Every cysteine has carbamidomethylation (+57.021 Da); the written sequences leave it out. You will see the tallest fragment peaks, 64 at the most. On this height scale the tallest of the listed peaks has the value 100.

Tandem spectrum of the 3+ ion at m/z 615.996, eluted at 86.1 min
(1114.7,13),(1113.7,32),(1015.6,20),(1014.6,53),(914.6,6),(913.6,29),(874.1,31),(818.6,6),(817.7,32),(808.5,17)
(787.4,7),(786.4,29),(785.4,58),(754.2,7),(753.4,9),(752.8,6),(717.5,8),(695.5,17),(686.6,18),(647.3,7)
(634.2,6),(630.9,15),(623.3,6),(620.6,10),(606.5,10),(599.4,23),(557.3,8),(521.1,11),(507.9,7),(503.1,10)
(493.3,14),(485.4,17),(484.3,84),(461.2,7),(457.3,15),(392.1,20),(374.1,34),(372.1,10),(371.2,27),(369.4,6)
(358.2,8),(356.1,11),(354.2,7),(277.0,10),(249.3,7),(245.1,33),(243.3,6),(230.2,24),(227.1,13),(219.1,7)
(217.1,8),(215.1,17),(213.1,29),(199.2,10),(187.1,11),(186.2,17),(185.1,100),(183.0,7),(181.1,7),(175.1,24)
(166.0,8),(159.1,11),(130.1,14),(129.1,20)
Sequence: VLEDEFVTKWDLPVR
Confidence: confident, 99%
PTMs: none; Molecular formula: C86H132N20O25; Intensity explained: 64%; Backbone bonds with an ion: 13 of 14; From protein: 3-oxoacyl-(Acyl-carrier-protein) synthase 1 KasA (kasA, I7FPP0); Location: 45-59; Measured neutral mass: 1844.966 Da
Peaks accounted for:
mz,ion
175.1,y1
371.2,y3
484.3,y4
599.4,y5
785.4,y6
913.6,y7
1014.6,y8
507.9,y8 2+
1113.7,y9
557.3,y9 2+
630.9,y10 2+
695.5,y11 2+
752.8,y12 2+
817.7,y13 2+
874.1,y14 2+
213.1,b2
354.2,y3-NH3
686.6,y11-H2O 2+
808.5,y13-H2O 2+
185.1,a2
457.3,b4 or y7 2+
159.1,immonium W
372.1,y3 M+1
485.4,y4 M+1
786.4,y6 M+1
914.6,y7 M+1
1015.6,y8 M+1
1114.7,y9 M+1

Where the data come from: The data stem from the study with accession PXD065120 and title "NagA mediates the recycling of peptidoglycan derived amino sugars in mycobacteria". Sample organism: Mycolicibacterium smegmatis. Sample details: material: whole cells; medium: Middlebrook 7H9; time: mid-exponential phase (OD600 0.8); genotype: nagA deletion mutant. enzyme=trypsin. The mass spectrometer was Orbitrap Fusion. Fragment m/z values are accurate only to about 0.5.